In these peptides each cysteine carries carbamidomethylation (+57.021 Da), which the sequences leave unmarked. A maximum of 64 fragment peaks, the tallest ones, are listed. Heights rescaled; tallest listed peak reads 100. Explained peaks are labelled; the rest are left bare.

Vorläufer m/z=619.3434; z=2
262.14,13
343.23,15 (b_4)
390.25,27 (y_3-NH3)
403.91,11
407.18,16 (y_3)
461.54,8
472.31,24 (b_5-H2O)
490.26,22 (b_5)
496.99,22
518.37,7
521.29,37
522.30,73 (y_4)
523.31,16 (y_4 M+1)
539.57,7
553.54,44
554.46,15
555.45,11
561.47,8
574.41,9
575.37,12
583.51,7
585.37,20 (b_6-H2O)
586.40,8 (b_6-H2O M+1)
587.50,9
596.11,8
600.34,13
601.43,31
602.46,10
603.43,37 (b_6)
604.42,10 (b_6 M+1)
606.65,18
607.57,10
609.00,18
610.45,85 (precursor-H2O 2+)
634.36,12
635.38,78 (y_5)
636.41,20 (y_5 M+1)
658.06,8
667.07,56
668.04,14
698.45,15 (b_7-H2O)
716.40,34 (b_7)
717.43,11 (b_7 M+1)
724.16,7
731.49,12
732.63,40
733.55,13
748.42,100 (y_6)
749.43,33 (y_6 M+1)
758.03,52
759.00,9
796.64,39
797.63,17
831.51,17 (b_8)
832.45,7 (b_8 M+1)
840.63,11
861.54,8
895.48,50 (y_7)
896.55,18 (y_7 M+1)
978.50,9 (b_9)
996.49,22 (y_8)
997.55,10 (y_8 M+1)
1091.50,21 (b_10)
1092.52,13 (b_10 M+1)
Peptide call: AGLTFLIDM[Oxidation]IK - 99%
Modifications: oxidation on M9
Formula: C57H96N12O16S
Theoretical neutral mass: 1236.6788 Da
Precursor mass error: -5.3 ppm
Cleavages seen: 8 of 10
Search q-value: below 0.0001

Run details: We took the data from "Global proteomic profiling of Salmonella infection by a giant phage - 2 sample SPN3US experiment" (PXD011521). Enzyme used for proteolysis: trypsin. MS used: LTQ Orbitrap Velos. Fragment m/z values are accurate only to about 0.5.